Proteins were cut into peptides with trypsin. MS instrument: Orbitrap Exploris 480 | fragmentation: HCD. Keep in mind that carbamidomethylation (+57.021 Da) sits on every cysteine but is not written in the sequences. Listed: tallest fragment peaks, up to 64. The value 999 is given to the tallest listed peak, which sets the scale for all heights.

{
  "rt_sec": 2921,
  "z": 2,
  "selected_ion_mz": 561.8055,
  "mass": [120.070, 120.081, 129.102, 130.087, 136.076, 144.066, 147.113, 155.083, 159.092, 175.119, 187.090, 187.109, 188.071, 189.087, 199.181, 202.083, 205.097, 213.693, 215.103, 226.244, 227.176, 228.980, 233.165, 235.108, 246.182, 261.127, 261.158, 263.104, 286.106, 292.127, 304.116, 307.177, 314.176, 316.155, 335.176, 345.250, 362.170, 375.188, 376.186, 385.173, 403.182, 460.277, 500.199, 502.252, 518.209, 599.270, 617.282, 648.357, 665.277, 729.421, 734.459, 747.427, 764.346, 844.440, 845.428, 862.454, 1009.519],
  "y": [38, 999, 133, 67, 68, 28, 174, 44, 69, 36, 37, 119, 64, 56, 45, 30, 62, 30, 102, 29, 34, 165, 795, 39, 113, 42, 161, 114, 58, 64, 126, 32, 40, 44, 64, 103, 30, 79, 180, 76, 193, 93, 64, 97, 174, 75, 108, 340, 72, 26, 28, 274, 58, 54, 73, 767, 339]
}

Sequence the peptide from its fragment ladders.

A neutral mass of 1121.596 Da follows from the precursor at m/z 561.8055 with charge 2+.

y fragments, read from the C-terminus, starting with one water and one proton (19.018):
y1 147.113: +128.095 = K
y2 246.182: +99.069 = V
y3 345.250: +99.068 = V
y4 460.277: +115.027 = D
y6 648.357: +188.080 = tentatively G + M, or S + T, order unknown
y7 747.427: +99.070 = V
y8 862.454: +115.027 = D
y9 1009.519: +147.065 = F
From the end of the y ladder to the whole peptide (MH+): 113.08 = L/I

b ladder as read from the N-terminus, with a proton (1.007) as the base:
b2 261.158: +260.151 = tentatively F + L/I, order unknown
b3 376.186: +115.028 = D

Sequence with mass gaps: LFDV(188.080 Da)DVVK. L stands for leucine or isoleucine, which have the same mass.

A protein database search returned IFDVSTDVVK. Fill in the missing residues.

ST weighs 188.080, for the gap of 188.080.
Whole peptide: calculated 1121.597 Da, measured 1121.596.

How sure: 99%
Labelled peaks: y1 at 147.113 | y2 at 246.182 | y3 at 345.250 | y4 at 460.277 | y6 at 648.357 | y7 at 747.427 | y8 at 862.454 | y9 at 1009.519 | b2 at 261.158 | b3 at 376.186 | y1-H2O at 129.102 | y1-NH3 at 130.087 | y7-H2O at 729.421 | y8-H2O at 844.440 | y8-NH3 at 845.428 | a2 at 233.165 | internal VS at 187.109 | internal ST at 189.087 | internal DV at 215.103 | internal FD-CO at 235.108 | internal FD at 263.104 | internal STD-H2O at 286.106 | internal STD at 304.116 | internal FDV at 362.170 | internal DVST at 403.182 | Imm-F at 120.081